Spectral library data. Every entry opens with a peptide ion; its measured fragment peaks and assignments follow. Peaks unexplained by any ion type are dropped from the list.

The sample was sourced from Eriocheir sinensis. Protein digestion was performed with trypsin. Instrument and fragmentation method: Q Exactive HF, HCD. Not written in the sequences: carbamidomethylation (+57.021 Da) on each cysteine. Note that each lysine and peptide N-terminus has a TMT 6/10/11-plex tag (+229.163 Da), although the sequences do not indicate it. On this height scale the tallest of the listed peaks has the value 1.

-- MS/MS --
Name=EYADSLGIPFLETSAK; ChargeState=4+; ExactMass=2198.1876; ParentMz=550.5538
m/z 相対強度 帰属
245.128 1.00 internal PF
376.275 0.91 y_1+
217.133 0.84 internal PF-CO
965.477 0.76 b_7+
447.312 0.74 y_2+
708.339 0.73 b_4+
795.371 0.71 b_5+
534.345 0.60 y_3+
635.392 0.54 y_4+
777.361 0.42 b_5-H2O+
764.434 0.35 y_5+
120.081 0.33 immonium F
358.212 0.33 internal IPF
522.276 0.31 b_2+
593.312 0.27 b_3+
230.170 0.26 whole tag
102.055 0.22 immonium E
877.519 0.21 y_6+
487.255 0.17 internal PFLE
561.323 0.16 y_8++
1078.561 0.14 b_8+
243.134 0.12 internal LE
233.165 0.11 internal FL-CO
552.318 0.10 y_8-H2O++
947.463 0.10 b_7-H2O+
908.455 0.09 b_6+
261.160 0.08 internal FL
1024.589 0.08 y_7+
767.375 0.07 a_5+
136.076 0.07 immonium Y
859.506 0.07 y_6-H2O+
Confidence in the match: 99%

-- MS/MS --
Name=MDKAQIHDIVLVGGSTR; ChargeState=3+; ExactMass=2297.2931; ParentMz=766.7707
m/z 相対強度 帰属
699.383 1.00 b_8++
516.799 0.62 b_5++
230.170 0.42 whole tag
901.545 0.41 y_9+
573.341 0.35 b_6++
1016.572 0.34 y_10+
110.071 0.30 immonium H
788.462 0.30 y_8+
805.459 0.27 b_10++
477.241 0.27 y_5+
689.393 0.26 y_7+
1153.631 0.25 y_11+
476.236 0.25 b_2+
755.927 0.24 b_9++
175.119 0.22 y_1+
576.310 0.21 y_6+
641.870 0.20 b_7++
912.038 0.14 y_15++
862.000 0.14 b_11++
1032.588 0.11 b_5+
253.093 0.09 internal HD
760.767 0.08 parent-H2O+++
1145.676 0.08 b_6+
361.210 0.07 b_1+
452.770 0.07 b_4++
366.177 0.06 internal IHD
1266.720 0.06 y_12+
417.251 0.06 b_3++
259.139 0.06 y_2-NH3+
Confidence in the match: 99%